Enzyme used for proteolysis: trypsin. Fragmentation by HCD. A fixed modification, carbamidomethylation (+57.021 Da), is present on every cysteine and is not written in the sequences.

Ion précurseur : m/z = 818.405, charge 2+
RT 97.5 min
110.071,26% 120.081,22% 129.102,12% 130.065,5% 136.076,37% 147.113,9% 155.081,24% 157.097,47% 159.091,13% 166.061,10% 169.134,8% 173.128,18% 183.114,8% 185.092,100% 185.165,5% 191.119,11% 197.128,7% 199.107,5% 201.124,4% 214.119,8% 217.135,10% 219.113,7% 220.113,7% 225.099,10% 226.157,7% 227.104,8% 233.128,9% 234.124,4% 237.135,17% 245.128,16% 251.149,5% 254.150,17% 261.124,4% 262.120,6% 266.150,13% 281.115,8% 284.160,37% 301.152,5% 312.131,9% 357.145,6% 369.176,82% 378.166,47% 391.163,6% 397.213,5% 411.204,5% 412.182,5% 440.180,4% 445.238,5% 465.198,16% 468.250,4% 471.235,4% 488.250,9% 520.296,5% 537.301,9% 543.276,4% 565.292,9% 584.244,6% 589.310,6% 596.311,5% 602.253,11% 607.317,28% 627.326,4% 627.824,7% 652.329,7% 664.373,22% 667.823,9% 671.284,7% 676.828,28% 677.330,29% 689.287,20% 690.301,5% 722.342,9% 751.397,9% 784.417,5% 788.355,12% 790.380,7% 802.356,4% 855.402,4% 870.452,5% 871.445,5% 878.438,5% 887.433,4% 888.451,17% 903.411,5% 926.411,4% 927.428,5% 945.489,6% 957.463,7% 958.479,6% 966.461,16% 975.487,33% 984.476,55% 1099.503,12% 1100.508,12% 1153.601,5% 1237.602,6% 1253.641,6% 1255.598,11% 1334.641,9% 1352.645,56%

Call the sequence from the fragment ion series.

Precursor (2+) at m/z 818.405: neutral mass 1634.795 Da.

Reading the y ions from the C-terminus, with water plus a proton (19.018) as the start:
y2 281.115: +262.097 = a gap that fits D + F, or M + M (order open)
y3 378.166: +97.051 = P
y4 465.198: +87.032 = S
y5 602.253: +137.055 = H
y6 689.287: +87.034 = S
y7 788.355: +99.068 = V
y8 887.433: +99.078 = V
y9 984.476: +97.043 = P
y10 1099.503: +115.027 = D
y? 1255.598: +156.095 = a gap that fits R, or G + V (order open)
y? 1352.645: +97.047 = P
Last y ion to whole peptide (MH+): 283.16 = an unread stretch

b ladder, read from the N-terminal end, beginning with a proton (1.007):
b2 185.092: +184.085 = a gap that fits P + S (order open)
b3 284.160: +99.068 = V
b? 537.301: +253.141 = a gap that fits P + R (order open)
b? 652.329: +115.028 = D

Combined: <gap 184.085>VP<gap 156.095>DPVVSHSP<gap 262.097>. These steps give only the mass of each gap.

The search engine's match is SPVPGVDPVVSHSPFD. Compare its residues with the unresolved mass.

184.085 = SP (calculated 184.085)
156.095 = GV (calculated 156.090)
262.097 = FD (calculated 262.095)
The whole peptide comes to 1634.794 Da, against 1634.795 measured.

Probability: 99%
Labelled peaks: y2 +FD = 281.115; y3 +P = 378.166; y4 +S = 465.198; y5 +H = 602.253; y6 +S = 689.287; y7 +V = 788.355; y8 +V = 887.433; y9 +P = 984.476; y10 +D = 1099.503; y12 +GV = 1255.598; y13 +P = 1352.645; y13²⁺ = 676.828; b2 +SP = 185.092; b3 +V = 284.160; b6 +PGV = 537.301; b7 +D = 652.329; y5-H2O = 584.244; y6-H2O = 671.284; y9-H2O = 966.461; y13-H2O = 1334.641; y13-H2O²⁺ = 667.823; b3-H2O = 266.150; b12-H2O = 1153.601; a2 = 157.097; internal PG = 155.081; internal PV-CO = 169.134; internal PV = 197.128; internal PF-CO = 217.135; internal SH = 225.099; internal PF = 245.128; internal VPG = 254.150; internal SHS = 312.131; internal PGVD = 369.176; internal PVVSHS = 607.317; imm H = 110.071; imm F = 120.081; y13²⁺+i = 677.330; y10+i = 1100.508